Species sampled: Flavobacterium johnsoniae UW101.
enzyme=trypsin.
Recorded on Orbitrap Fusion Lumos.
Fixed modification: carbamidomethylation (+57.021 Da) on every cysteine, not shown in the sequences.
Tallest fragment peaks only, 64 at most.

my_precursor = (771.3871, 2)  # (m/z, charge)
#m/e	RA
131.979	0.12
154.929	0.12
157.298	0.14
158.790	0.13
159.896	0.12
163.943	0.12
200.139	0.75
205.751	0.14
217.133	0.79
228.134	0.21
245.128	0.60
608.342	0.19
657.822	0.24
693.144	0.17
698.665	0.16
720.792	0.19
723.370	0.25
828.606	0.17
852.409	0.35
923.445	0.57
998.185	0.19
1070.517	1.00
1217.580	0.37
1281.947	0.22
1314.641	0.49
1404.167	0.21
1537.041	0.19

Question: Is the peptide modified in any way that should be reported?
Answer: No modifications to list.

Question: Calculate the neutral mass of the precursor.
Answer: That works out to 1540.760 Da: (m/z − 1.00728) × 2.

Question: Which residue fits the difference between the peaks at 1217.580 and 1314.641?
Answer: gap=97.061; residue=proline (P); residue mass=97.053

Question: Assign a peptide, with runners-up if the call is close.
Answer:
1. NIPFFAEDFQSVK (99%)

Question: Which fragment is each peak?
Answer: a2+ at 200.139, internal PF-CO at 217.133, b2+ at 228.134, internal PF at 245.128, y5+ at 608.342, y11++ at 657.822, y6+ at 723.370, y7+ at 852.409, y8+ at 923.445, y9+ at 1070.517, y10+ at 1217.580, y11+ at 1314.641

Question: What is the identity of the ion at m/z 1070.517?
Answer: The signal at m/z 1070.517 is annotated y9+: the last 9 residues (FAEDFQSVK), charge 1+.